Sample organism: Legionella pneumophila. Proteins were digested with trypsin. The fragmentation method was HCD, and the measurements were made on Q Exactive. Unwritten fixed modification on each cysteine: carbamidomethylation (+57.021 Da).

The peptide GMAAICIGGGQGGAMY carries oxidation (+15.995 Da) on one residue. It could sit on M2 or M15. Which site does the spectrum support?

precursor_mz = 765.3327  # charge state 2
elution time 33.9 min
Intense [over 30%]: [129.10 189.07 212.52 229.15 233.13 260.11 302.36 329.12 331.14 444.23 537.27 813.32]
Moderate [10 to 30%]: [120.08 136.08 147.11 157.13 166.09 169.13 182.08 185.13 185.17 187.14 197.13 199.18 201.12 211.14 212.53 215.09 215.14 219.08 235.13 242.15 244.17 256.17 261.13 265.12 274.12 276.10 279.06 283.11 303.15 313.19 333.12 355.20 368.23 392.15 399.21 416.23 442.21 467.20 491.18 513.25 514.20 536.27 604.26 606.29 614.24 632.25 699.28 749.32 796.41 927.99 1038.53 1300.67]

Assigned site M15: GMAAICIGGGQGGAM(ox)Y. Looking at b3 at 260.11, y2 at 329.12 and b4 at 331.14, the match is with M15, not with M2.

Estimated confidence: 99%
Ion assignments:
136.08  Y immonium
182.08  y1
189.07  b2
256.17  internal AAI
260.11  b3
265.12  y2-CH4SO
274.12  internal MAA
276.10  internal GAM(ox)
303.15  a4
329.12  y2
331.14  b4
333.12  internal GGAM(ox)
416.23  a5
444.23  b5
514.20  y5
604.26  b6
699.28  y7
749.32  y9-CH4SO
813.32  y9